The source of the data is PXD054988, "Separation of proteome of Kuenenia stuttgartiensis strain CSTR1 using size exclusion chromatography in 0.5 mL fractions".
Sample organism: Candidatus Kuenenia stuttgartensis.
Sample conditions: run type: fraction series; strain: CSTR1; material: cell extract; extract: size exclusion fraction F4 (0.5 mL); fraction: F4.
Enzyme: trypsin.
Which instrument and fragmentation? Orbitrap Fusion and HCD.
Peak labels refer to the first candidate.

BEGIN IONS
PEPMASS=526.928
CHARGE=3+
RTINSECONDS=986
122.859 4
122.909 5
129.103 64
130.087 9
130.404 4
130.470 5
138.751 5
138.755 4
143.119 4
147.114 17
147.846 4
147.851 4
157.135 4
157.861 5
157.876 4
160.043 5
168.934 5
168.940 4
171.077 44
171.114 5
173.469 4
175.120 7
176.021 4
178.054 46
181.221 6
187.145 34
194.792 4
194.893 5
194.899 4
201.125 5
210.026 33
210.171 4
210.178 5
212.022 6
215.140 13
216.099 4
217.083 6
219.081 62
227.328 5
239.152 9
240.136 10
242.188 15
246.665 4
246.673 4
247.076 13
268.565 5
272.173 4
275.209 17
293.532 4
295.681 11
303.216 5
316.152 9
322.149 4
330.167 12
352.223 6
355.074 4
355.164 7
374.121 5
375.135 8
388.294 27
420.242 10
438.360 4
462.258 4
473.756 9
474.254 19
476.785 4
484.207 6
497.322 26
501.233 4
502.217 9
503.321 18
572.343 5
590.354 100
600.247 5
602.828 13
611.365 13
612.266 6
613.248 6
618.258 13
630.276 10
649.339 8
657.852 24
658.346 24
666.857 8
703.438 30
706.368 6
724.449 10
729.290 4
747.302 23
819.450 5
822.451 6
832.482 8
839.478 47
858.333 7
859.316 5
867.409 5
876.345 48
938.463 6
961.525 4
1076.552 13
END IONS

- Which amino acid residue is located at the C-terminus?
  Lysine [K].

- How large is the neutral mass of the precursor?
  Take the m/z, subtract 1.00728, multiply what remains by 3, and you get 1577.762 Da.

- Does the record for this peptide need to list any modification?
  No, none to report.

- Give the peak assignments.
  129.103  y1-H2O
130.087  y1-NH3
147.114  y1
201.125  int(IS)
219.081  a2
242.188  int(LK)
247.076  b2
275.209  y2
295.681  y5++
316.152  int(ISD)
330.167  int(EIS)
352.223  y6++
374.121  int(DEE)
375.135  b3
388.294  y3
501.233  int(QKDE)
502.217  int(KDEE)
503.321  y4
572.343  y5-H2O
590.354  y5
600.247  b5-H2O
602.828  y10++
618.258  b5
657.852  y11-H2O++
658.346  y11-NH3++
666.857  y11++
703.438  y6
729.290  b6-H2O
747.302  b6
832.482  y7
858.333  b7-H2O
859.316  b7-NH3
876.345  b7
961.525  y8
1076.552  y9

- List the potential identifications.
  DMQKDEEISDLKK [99%]